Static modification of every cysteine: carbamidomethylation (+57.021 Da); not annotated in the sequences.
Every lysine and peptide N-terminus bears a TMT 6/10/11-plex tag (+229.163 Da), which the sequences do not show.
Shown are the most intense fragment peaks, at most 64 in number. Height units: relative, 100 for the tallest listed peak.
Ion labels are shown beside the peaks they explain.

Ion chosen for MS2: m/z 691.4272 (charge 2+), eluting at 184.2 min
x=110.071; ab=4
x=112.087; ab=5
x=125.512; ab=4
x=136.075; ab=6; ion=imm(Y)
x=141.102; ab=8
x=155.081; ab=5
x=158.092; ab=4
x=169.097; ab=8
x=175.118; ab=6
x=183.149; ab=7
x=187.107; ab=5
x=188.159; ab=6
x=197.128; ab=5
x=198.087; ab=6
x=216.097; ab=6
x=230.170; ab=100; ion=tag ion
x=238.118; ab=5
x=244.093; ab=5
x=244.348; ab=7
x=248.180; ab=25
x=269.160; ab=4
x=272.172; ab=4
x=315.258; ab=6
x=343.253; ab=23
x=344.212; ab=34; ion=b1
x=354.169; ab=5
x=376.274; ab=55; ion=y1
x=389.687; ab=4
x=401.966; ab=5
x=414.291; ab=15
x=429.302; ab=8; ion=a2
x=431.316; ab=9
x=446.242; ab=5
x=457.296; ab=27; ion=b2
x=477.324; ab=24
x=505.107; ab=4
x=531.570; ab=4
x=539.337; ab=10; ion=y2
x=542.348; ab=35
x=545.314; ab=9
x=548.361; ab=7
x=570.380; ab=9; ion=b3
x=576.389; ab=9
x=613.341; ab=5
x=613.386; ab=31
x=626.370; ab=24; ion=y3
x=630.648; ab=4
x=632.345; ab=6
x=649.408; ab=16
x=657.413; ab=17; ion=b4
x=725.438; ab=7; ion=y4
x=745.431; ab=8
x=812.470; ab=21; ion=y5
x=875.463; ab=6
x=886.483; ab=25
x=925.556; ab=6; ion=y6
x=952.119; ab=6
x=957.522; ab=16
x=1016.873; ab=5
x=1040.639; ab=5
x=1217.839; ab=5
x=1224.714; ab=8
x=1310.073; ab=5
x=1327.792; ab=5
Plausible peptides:
  NLLSVSYK (99%)
Molecular formula: C58[13C]8H110N12[15N]2O17
Calculated monoisotopic mass: 1380.8382 Da
Precursor error: +1.2 ppm
Share of listed intensity explained: 42%
Bonds covered: 7 of 7
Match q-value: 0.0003
Protein's organism: Chlamydomonas reinhardtii
Stretches of unproven order: none

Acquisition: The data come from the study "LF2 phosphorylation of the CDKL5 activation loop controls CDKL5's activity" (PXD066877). Source organism: Chlamydomonas reinhardtii. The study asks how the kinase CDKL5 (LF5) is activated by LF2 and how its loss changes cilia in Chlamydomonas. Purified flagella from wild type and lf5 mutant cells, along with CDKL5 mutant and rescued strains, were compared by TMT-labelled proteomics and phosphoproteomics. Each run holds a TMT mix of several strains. Digestion protease: trypsin. Precursors were fragmented using HCD.